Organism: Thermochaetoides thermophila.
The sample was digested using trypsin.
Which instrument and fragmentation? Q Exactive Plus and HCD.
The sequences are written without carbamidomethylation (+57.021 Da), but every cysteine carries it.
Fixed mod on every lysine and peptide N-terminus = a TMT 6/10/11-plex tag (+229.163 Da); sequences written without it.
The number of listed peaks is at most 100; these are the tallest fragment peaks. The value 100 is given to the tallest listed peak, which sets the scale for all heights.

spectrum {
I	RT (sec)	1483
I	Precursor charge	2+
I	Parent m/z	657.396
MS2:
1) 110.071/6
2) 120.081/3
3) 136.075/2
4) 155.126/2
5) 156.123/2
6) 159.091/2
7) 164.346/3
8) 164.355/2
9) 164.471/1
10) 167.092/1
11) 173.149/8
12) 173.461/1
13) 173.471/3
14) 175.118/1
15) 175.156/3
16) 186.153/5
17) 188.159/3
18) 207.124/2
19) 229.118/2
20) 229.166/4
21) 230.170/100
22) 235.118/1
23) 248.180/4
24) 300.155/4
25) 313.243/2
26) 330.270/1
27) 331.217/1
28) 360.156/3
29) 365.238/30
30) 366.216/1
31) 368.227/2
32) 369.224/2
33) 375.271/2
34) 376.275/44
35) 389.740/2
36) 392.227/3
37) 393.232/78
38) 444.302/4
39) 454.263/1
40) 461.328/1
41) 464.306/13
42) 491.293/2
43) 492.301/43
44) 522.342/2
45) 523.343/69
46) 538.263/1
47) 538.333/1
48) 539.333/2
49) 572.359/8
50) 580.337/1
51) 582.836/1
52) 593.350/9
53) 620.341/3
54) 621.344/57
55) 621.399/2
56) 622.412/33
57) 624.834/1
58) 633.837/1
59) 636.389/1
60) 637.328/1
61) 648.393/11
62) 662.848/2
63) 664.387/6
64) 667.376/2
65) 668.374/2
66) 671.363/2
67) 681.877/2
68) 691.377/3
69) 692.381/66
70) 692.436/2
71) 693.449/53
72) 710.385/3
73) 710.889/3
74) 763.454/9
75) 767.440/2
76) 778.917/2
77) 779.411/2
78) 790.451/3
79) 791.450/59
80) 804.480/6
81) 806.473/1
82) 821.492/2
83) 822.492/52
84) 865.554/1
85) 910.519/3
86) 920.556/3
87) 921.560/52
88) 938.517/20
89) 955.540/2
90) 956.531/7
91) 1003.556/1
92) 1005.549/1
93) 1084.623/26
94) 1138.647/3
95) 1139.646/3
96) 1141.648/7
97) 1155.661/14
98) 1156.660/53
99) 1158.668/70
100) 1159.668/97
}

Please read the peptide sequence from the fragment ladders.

The precursor sits at m/z 657.396 with charge 2+, so the neutral mass is 1312.777 Da.

Start at 19.018 (water plus a proton) and follow the y series from the C-terminus:
y1 376.275: +357.257 = K(+229.16)
y2 523.343: +147.068 = F
y3 622.412: +99.069 = V
y4 693.449: +71.037 = A
y5 822.492: +129.043 = E
y6 921.560: +99.068 = V
Remainder from the last y ion to MH+: 392.22 = Y with the terminal +229.16

With a proton (1.007) as the starting point, the b ladder from the N-terminus reads:
b1 393.232: +392.225 = Y with the terminal +229.16
b2 492.301: +99.069 = V
b3 621.344: +129.043 = E
b4 692.381: +71.037 = A
b5 791.450: +99.069 = V
b6 938.517: +147.067 = F
Between the last b ion and the whole peptide (MH+ - H2O): 357.26 = K(+229.16)

Peptide matched to the spectrum: YVEAVFK, computed mass 1312.780 Da.

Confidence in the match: very high
Peak labels: 120.081 is imm(F) | 136.075 is imm(Y) | 229.118 is internal-VE | 230.170 is tag ion | 300.155 is internal-VEA | 365.238 is a1+ | 376.275 is y1+ | 393.232 is b1+ | 464.306 is a2+ | 492.301 is b2+ | 523.343 is y2+ | 593.350 is a3+ | 621.344 is b3+ | 622.412 is y3+ | 648.393 is precursor-H2O++ | 664.387 is a4+ | 692.381 is b4+ | 693.449 is y4+ | 763.454 is a5+ | 791.450 is b5+ | 804.480 is y5-H2O+ | 822.492 is y5+ | 910.519 is a6+ | 921.560 is y6+ | 938.517 is b6+